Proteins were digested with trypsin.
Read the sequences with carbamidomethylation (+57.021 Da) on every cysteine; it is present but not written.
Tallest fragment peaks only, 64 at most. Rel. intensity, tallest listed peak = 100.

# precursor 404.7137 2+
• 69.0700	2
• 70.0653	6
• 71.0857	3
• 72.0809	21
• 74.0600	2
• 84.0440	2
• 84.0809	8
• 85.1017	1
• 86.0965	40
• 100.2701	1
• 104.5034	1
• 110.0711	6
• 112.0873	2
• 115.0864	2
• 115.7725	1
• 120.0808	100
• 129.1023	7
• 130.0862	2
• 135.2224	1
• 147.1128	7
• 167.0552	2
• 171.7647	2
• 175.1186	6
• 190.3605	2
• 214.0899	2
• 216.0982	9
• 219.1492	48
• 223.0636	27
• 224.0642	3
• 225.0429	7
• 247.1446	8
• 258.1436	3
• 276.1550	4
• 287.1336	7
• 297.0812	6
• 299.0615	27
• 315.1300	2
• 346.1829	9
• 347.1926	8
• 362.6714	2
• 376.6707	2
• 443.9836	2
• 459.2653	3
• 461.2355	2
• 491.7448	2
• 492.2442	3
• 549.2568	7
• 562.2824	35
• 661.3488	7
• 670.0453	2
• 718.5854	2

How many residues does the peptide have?
It has 7 residues.

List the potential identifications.
FVTNAEK
Confidence: confident
Alternatives: none close

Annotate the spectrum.
120.0808 [imm F]; 219.1492 [a(2)]; 562.2824 [y(5)]; 72.0809 [imm V]; 216.0982 [int TN]; 347.1926 [y(3)]; 247.1446 [b(2)]; 84.0809 [imm K-NH3]; 661.3488 [y(6)]; 147.1128 [y(1)]; 129.1023 [y(1)-H2O]; 287.1336 [int TNA]; 276.1550 [y(2)]; 258.1436 [y(2)-H2O]; 315.1300 [int NAE]; 130.0862 [y(1)-NH3]; 461.2355 [y(4)]; 74.0600 [imm T]; 84.0440 [imm E-H2O]